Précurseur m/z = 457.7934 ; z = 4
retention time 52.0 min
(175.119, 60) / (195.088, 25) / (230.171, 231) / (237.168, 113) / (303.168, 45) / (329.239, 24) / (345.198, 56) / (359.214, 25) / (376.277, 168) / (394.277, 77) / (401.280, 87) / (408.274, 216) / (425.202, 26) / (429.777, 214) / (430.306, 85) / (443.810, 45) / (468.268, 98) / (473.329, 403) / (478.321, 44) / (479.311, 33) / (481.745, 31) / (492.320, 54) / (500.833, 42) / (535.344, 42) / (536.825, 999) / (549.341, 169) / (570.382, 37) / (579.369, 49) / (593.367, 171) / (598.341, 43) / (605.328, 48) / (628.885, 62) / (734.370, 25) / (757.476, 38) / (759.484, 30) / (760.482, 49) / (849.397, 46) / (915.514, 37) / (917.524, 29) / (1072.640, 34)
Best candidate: (+229.16)-VK(+229.16)GDVDLAVPK(+229.16) (99%)
Elemental formula: C75[13C]12H149N16[15N]3O22
Cleavages seen: 8 of 10
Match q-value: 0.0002
Order not shown by the fragments: K2-D4
Marked peaks:
b6++ 536.83
y2 473.33
tag ion 230.17
b4++ 429.78
b7++ 593.37
y1 376.28
y2++ 237.17
b8++ 628.89
b6 1072.64
b5++ 479.31
b1 329.24

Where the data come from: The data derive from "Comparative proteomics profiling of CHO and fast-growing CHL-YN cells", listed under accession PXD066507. Organism(s): Cricetulus griseus. Protease used: trypsin. Instrument = Orbitrap Fusion Lumos; fragmentation = HCD.